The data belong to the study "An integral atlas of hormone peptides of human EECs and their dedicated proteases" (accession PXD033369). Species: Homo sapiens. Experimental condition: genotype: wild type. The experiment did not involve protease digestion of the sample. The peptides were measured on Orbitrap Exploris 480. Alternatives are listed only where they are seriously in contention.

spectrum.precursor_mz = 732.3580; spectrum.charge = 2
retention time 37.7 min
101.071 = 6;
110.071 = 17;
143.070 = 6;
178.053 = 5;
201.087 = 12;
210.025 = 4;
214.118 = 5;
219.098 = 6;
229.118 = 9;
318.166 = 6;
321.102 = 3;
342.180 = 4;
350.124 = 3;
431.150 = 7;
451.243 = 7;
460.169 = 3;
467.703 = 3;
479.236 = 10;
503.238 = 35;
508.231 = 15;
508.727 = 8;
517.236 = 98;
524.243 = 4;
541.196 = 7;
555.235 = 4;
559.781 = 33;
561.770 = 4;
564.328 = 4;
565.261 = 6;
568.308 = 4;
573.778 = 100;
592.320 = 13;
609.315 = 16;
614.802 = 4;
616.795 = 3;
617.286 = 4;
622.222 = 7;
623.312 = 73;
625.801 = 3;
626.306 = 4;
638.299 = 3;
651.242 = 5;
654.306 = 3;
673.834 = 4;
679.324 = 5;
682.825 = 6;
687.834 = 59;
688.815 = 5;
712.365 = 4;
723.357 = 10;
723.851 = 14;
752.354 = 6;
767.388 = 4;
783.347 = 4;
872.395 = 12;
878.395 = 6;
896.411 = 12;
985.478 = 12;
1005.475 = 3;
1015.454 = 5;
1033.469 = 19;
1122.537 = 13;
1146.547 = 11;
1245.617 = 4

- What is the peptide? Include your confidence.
  VNQHLC(cam)GSHLVEA (99%)

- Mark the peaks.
  101.071 = Q immonium, 110.071 = H immonium, 201.087 = y_2-H2O, 214.118 = b_2, 219.098 = y_2, 229.118 = int VE, 318.166 = y_3, 342.180 = b_3, 451.243 = a_4, 479.236 = b_4, 508.231 = b_9-H2O²⁺, 508.727 = b_9-NH3²⁺, 517.236 = b_9²⁺, 561.770 = y_10²⁺, 564.328 = a_5, 565.261 = b_10-NH3²⁺, 568.308 = y_5, 573.778 = b_10²⁺, 592.320 = b_5, 614.802 = b_11-NH3²⁺, 616.795 = y_11-H2O²⁺, 617.286 = y_11-NH3²⁺, 623.312 = b_11²⁺, 625.801 = y_11²⁺, 626.306 = y_11²⁺ M+1, 679.324 = b_12-NH3²⁺, 682.825 = y_12²⁺, 687.834 = b_12²⁺, 712.365 = y_7, 723.357 = parent-H2O²⁺, 723.851 = parent-NH3²⁺, 752.354 = b_6, 872.395 = y_8, 878.395 = b_8-H2O, 896.411 = b_8, 985.478 = y_9, 1005.475 = a_9, 1015.454 = b_9-H2O, 1033.469 = b_9, 1122.537 = y_10, 1146.547 = b_10, 1245.617 = b_11

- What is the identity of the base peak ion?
  Assignment for m/z 573.778: b_10²⁺, i.e. the first 10 residues (VNQHLCGSHL), charge 2+.

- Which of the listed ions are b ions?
  b2, b3, b4, b5, b6, b8, b9, b10, b11 and b12.

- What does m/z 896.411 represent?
  The signal at m/z 896.411 corresponds to b_8, namely the first 8 residues (VNQHLCGS), charge 1+.

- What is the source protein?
  Insulin, isoform 2 (INS-IGF2, F8WCM5), residues 26 to 38 (other genes whose proteins hold it: 1).